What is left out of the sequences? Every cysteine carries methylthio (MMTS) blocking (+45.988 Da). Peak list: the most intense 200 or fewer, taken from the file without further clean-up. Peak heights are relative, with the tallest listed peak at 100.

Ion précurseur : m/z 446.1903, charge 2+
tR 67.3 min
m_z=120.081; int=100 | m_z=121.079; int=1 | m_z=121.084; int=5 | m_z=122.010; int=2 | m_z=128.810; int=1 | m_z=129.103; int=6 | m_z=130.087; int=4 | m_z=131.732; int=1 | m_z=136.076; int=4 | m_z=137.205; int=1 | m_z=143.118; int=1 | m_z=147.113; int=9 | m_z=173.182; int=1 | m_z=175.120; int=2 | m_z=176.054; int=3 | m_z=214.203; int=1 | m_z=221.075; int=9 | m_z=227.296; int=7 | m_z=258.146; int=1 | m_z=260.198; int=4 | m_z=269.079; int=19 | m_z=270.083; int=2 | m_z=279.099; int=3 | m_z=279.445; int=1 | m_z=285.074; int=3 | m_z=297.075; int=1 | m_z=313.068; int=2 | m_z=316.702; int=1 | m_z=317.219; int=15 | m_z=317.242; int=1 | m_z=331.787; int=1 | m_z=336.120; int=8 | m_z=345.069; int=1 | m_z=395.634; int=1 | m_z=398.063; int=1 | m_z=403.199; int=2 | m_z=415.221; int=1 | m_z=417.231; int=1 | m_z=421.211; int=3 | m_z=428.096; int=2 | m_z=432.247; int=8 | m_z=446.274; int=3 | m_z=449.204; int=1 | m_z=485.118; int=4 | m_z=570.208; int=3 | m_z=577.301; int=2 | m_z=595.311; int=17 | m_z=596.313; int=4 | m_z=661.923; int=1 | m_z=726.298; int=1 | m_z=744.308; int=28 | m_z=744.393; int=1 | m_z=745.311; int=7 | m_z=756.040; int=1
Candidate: FCYDGLK
Posterior probability: 0.99
PTMs: only the fixed ones
Formula: C40H58N8O11S2
Calculated monoisotopic mass: 890.3666 Da
Error: -0.7 ppm
Bonds covered: 6 of 6
Residues whose order the peaks leave open: none
Fragment ions: 120.081 immonium F; 121.084 immonium F 13C; 129.103 y1-H2O+; 130.087 y1-NH3+; 136.076 immonium Y; 147.113 y1+; 260.198 y2+; 269.079 a2+; 270.083 a2+ 13C; 279.099 YD internal; 285.074 CY-CO internal; 297.075 b2+; 313.068 CY internal; 317.219 y3+; 336.120 YDG internal; 415.221 y4-NH3+; 428.096 CYD internal; 432.247 y4+; 449.204 YDGL internal; 485.118 CYDG internal; 577.301 y5-H2O+; 595.311 y5+; 596.313 y5+ 13C; 726.298 y6-H2O+; 744.308 y6+; 745.311 y6+ 13C

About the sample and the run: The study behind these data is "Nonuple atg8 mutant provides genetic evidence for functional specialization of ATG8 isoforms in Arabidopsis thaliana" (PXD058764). Material from Arabidopsis thaliana was analysed. The sample: strain: Col-0; material: seedlings, 7-day-old; extract: streptavidin pull-down of biotinylated proteins, on-bead trypsin digest. Proteins were proteolysed with trypsin. The spectra come from Orbitrap Exploris 480, and fragmentation was by HCD.